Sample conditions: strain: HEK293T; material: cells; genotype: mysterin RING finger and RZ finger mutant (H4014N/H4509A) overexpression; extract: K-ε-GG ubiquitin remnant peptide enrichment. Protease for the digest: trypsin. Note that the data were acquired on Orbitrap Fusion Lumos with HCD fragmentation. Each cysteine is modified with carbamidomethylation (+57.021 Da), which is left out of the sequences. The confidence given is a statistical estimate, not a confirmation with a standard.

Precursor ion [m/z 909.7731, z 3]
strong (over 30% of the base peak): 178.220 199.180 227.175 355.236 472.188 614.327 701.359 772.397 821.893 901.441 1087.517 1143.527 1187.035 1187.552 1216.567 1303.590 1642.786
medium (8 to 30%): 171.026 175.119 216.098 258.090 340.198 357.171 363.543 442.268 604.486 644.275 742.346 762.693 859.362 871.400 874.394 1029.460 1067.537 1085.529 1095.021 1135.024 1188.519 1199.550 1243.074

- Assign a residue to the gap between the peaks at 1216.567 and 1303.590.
  Measured gap 87.023 versus residue mass 87.032: a match to serine (S).

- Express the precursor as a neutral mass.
  Mass (neutral) 2726.297 Da, computed as (m/z − 1.00728) × 3.

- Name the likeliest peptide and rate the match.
  LLQSPCVDTAPK(+114.04)SEWEASPGGLDR
Reliability: 0.99

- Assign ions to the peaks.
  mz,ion
175.119,y1
199.180,a2
216.098,int(QS)
227.175,b2
258.090,int(PC)
340.198,int(PK(+114.04))
355.236,b3
442.268,b4
472.188,int(PCVD)
614.327,y6
644.275,int(PCVDTA)
701.359,y7
772.397,y8
821.893,y14²⁺
871.400,int(PK(+114.04)SEWE)
901.441,y9
1067.537,b10-H2O
1085.529,b10
1087.517,y10
1095.021,y19²⁺
1135.024,y20-NH3²⁺
1143.527,y20²⁺
1187.035,y21²⁺
1199.550,y11-NH3
1216.567,y11
1303.590,y12
1642.786,y14

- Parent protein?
  Sodium-coupled neutral amino acid transporter 7 (SLC38A7, Q9NVC3), residues 25 to 48.

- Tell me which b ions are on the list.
  b2, b3, b4 and b10.